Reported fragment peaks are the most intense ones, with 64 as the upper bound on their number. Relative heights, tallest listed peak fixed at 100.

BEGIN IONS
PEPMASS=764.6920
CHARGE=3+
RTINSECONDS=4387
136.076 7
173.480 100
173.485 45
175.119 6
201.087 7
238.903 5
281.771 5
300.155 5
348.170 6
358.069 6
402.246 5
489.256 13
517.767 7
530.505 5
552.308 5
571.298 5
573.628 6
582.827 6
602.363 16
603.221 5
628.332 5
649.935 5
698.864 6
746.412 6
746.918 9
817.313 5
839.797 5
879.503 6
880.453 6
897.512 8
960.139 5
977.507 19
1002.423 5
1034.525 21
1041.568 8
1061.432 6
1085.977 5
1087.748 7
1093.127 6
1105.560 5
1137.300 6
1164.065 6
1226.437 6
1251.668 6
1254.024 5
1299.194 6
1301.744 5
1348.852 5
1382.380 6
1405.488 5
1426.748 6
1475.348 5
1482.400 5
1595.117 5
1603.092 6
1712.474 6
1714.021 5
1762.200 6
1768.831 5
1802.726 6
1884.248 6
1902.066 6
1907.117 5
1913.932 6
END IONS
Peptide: AAAEVMDGEGAANAGPDYSIVQR
How sure: good, 90%
Modifications: none; Formula: C95H150N28O36S; Monoisotopic mass: 2291.0488 Da; Share of listed intensity explained: 21%; Bond coverage: 8 of 22; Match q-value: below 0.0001; Measured neutral mass: 2291.054 Da; Order not shown by the fragments: A1-A11, A12-N13, D17-Y18, S19-I20, V21-Q22
Peaks accounted for:
175.119: y1
402.246: y3
602.363: y5
880.453: y7
977.507: y8
489.256: y8^2
1034.525: y9
517.767: y9^2
1105.560: y10
1002.423: b11
300.155: int(AEV)
136.076: imm. Y
Probable co-eluting peptide: LRNEAIVTPAGEPTPLTAASGAR, 3+, precursor 764.75. Ions: y8 746.412, b8 897.512, y11 1041.568, b12 1251.668

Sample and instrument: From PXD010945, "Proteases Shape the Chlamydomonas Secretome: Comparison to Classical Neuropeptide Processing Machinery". Organism of origin: Chlamydomonas reinhardtii. Experimental condition: material: soluble secretome of mating gametes; extract: SDS-PAGE gel slice, tryptic digest. Proteins were proteolysed with trypsin. Setup: Orbitrap Fusion, HCD.